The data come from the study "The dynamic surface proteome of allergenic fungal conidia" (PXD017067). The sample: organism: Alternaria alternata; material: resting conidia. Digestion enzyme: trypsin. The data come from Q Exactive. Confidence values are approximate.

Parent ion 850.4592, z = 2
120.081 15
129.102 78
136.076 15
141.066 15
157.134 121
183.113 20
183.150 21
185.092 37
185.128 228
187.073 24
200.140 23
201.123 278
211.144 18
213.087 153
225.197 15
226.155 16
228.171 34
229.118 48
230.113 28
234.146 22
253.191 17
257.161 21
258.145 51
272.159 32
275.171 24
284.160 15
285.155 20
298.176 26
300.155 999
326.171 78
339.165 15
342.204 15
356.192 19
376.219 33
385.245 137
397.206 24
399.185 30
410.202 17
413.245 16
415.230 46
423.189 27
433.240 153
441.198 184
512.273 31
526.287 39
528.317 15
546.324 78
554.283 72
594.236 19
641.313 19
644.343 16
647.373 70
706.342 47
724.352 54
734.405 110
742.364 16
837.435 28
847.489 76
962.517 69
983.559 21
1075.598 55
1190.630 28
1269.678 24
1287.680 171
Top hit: IADIPDIDLSTIGTQK [almost certain]
Mods: none; Chemical formula: C74H126N18O27; Calculated mass: 1698.9040 Da; Explained intensity: 83%; Measured neutral mass: 1698.904 Da
Ion assignments:
  300.155 b3
  201.123 int(LS)
  185.128 b2
  441.198 int(DIPD)
  1287.680 y12
  433.240 y4
  213.087 int(PD)
  157.134 a2
  734.405 y7
  326.171 int(DIP)
  129.102 y1-H2O
  546.324 y5
  847.489 y8
  554.283 int(PDIDL)
  647.373 y6
  962.517 y9
  1075.598 y10
  258.145 y2-NH3
  229.118 int(DI)
  415.230 y4-H2O
  185.092 int(PD-CO)
  376.219 y3
  272.159 a3
  1190.630 y11
  230.113 int(TQ)
  1269.678 y12-H2O
  397.206 int(ADIP)
  275.171 y2
  187.073 int(AD)
  257.161 y2-H2O
  183.150 int(IP-CO)
  183.113 int(LS-H2O)
  641.313 int(PDIDLS)
  211.144 int(IP)
  644.343 y12^2
  528.317 y5-H2O
  342.204 int(IDL)